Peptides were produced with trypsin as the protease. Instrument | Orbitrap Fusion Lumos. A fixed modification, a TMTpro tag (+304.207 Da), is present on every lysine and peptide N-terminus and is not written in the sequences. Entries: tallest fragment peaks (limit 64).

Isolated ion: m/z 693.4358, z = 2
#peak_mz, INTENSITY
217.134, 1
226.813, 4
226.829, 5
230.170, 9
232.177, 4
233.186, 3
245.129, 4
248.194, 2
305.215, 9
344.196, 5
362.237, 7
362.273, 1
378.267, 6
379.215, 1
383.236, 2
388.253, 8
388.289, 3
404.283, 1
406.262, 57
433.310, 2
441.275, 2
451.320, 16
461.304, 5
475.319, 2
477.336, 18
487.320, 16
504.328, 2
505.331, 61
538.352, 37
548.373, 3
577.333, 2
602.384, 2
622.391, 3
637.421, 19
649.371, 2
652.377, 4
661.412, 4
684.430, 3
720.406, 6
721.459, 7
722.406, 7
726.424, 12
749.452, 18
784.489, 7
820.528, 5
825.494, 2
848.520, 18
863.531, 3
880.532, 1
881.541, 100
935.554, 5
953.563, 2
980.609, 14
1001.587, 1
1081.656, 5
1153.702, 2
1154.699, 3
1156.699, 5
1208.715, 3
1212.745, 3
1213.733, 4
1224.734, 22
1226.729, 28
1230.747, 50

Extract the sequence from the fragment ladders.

The precursor's neutral mass is 1384.857 Da, given m/z 693.4358 and charge 2+.

Here is the y series, read from the C-terminus and starting from water plus a proton (19.018):
y1 451.320: +432.302 = K(+304.21)
y2 538.352: +87.032 = S
y3 637.421: +99.069 = V
y4 784.489: +147.068 = F
y5 881.541: +97.052 = P
y6 980.609: +99.068 = V
From the last y ion to the intact peptide (MH+): 405.26 = T with the terminal +304.21

b ladder, starting at 1.007 for a proton, read from the N-terminus:
b1 406.262: +405.255 = T with the terminal +304.21
b2 505.331: +99.069 = V
b3 602.384: +97.053 = P
b4 749.452: +147.068 = F
b5 848.520: +99.068 = V
b6 935.554: +87.034 = S
Between the last b ion and the whole peptide (MH+ - H2O): 432.30 = K(+304.21)

Matched peptide: TVPFVSK. Calculated mass: 1384.858 Da.

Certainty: 99%
Labelled peaks: 217.134: PF-CO internal, 245.129: PF internal, 305.215: cleaved tag, 344.196: VPF internal, 378.267: a1+, 406.262: b1+, 433.310: y1-H2O+, 441.275: y5++, 451.320: y1+, 477.336: a2+, 487.320: b2-H2O+, 505.331: b2+, 538.352: y2+, 602.384: b3+, 637.421: y3+, 684.430: precursor-H2O++, 721.459: a4+, 749.452: b4+, 784.489: y4+, 820.528: a5+, 848.520: b5+, 863.531: y5-H2O+, 881.541: y5+, 935.554: b6+, 980.609: y6+